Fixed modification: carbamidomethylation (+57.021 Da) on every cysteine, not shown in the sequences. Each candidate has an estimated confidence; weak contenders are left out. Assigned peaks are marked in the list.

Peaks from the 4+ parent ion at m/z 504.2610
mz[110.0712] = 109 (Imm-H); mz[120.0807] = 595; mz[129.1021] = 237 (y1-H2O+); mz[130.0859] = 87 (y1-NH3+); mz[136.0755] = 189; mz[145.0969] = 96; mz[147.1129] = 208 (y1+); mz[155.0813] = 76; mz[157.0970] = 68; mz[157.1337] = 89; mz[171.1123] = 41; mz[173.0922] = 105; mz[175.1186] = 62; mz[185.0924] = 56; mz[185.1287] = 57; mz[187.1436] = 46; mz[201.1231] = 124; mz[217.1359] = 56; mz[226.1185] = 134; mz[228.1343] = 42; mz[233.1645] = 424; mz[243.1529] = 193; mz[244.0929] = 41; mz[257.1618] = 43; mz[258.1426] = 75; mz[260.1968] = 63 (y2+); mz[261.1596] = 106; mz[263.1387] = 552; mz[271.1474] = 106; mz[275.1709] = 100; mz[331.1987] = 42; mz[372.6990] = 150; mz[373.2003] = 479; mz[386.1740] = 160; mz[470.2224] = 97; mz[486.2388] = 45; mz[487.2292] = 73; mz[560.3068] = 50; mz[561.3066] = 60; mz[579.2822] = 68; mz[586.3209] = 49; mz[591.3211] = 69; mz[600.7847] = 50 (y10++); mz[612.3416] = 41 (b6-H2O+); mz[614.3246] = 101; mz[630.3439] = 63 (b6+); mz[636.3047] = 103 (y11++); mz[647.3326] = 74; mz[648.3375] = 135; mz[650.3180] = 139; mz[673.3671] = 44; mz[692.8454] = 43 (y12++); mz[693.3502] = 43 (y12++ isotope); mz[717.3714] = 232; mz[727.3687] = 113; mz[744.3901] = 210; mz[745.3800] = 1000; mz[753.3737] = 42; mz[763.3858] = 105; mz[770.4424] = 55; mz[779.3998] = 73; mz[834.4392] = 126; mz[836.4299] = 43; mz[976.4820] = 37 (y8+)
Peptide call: SKLETAIASHQQAMEELK
How sure: 0.90
Bonds covered: 6 of 17

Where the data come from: The study covers Homo sapiens and Mus musculus. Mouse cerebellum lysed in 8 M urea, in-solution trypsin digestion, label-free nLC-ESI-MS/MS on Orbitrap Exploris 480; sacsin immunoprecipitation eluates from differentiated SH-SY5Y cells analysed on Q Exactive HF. Recorded for this sample: strain: C57BL/6; material: cerebellum; genotype: wild type; extract: whole tissue lysate (8 M urea); method: Orbitrap Exploris 480. The sample was digested using trypsin. The fragments were produced by HCD.